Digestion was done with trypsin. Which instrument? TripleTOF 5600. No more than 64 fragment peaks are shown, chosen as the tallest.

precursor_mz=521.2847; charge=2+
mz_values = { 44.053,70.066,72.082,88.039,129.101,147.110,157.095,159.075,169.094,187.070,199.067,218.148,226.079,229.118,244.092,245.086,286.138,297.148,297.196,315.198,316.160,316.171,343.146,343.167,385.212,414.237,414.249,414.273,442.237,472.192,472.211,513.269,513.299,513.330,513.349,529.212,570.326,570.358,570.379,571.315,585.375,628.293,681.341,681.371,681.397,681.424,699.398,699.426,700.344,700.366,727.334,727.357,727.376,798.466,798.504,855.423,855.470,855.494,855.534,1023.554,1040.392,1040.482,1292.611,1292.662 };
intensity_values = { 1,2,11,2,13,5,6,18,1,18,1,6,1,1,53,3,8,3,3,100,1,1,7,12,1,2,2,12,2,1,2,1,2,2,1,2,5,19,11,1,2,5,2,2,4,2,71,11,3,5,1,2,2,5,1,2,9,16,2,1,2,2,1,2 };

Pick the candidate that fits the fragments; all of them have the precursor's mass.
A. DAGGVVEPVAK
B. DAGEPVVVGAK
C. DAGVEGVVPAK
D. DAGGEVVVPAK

DAGVEGVVPAK, labeled C.

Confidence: 99%
Ions assigned:
70.07,imm(P)
72.08,imm(V)
88.04,a1
129.10,y1-H2O
147.11,y1
157.10,int(GV)
159.08,a2
169.09,int(PA)
187.07,b2
218.15,y2
226.08,b3-H2O
229.12,int(VE)
244.09,b3
286.14,int(GVE)
315.20,y3
343.17,b4
385.21,int(VEGV)
414.27,y4
472.21,b5
513.35,y5
529.21,b6
570.36,y6
628.29,b7
681.40,y7-H2O
699.40,y7
727.36,b8
798.47,y8
855.49,y9